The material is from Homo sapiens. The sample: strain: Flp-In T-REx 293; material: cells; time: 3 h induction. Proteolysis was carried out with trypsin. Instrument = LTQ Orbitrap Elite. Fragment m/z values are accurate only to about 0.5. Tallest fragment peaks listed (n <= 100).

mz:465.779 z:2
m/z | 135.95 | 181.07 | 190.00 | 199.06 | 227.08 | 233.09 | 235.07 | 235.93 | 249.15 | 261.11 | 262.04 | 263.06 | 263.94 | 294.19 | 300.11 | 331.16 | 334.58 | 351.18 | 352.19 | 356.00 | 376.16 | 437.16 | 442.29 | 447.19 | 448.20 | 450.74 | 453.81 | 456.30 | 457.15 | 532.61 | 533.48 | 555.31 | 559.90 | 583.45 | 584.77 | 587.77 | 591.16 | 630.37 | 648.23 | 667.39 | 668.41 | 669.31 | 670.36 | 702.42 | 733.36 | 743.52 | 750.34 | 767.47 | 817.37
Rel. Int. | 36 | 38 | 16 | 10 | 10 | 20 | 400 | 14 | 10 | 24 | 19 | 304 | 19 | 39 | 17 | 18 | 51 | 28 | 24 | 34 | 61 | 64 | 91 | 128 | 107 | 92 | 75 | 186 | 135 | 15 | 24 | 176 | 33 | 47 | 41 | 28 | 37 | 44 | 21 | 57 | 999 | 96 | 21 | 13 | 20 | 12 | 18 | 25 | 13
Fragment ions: {"668.41": "y5", "235.07": "a2", "263.06": "b2", "555.31": "y4", "669.31": "y5+i", "376.16": "b3", "334.58": "y5(2+)", "294.19": "y2", "181.07": "y1", "767.47": "y6"}
Best candidate: YVLNFLR[Label:13C(6)] 0.98
Calculated monoisotopic mass: 929.5430 Da
Intensity explained: 57%
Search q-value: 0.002
From protein: BTB/POZ domain-containing protein KCTD6 (KCTD6, Q8NC69)
Protein's organism: Homo sapiens
Observed mass: 929.543 Da